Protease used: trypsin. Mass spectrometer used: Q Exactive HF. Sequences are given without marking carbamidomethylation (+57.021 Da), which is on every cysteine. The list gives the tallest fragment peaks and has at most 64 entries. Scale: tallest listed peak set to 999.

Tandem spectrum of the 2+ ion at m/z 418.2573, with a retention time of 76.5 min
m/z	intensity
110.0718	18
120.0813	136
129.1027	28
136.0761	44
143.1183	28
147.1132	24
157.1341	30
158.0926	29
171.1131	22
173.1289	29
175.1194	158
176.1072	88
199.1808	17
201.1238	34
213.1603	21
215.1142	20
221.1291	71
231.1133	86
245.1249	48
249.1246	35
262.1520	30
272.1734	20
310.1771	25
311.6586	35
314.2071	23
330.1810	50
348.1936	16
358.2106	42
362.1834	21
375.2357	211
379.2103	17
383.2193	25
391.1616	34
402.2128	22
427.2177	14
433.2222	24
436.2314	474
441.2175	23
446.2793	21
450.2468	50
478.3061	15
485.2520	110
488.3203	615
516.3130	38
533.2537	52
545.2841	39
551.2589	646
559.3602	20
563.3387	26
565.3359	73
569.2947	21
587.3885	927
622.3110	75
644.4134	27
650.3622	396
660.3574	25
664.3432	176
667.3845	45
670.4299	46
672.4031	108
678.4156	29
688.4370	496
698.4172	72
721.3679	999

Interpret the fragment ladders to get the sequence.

The precursor is at m/z 418.2573, its charge is 2+, and its neutral mass is 834.500 Da.

For the y series, read from the C-terminus and start from water plus a proton (19.018):
y1 175.1194: +156.1016 = R
y2 262.1520: +87.0326 = S
y3 375.2357: +113.0837 = L/I
y4 488.3203: +113.0846 = L/I
y5 587.3885: +99.0682 = V
y6 688.4370: +101.0485 = T
Remaining mass between the last y ion and MH+: 147.07 = F

b series, read from the N-terminus, starting from a proton (1.007):
b2 249.1246: +248.1173 = a gap that could be F + T
b3 348.1936: +99.0690 = V

The match is the peptide FTVIISR. Its calculated mass is 834.496 Da. The mass differences alone cannot distinguish L from I.

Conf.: 98%
Annotated peaks: [(120.0813, "F immonium"), (158.0926, "y1-NH3"), (173.1289, "int TV-CO"), (175.1194, "y1"), (201.1238, "int TV"), (213.1603, "int VI"), (221.1291, "a2"), (231.1133, "b2-H2O"), (245.1249, "y2-NH3"), (249.1246, "b2"), (262.1520, "y2"), (314.2071, "int TVI"), (330.1810, "b3-H2O"), (348.1936, "b3"), (358.2106, "y3-NH3"), (375.2357, "y3"), (488.3203, "y4"), (587.3885, "y5"), (670.4299, "y6-H2O"), (688.4370, "y6")]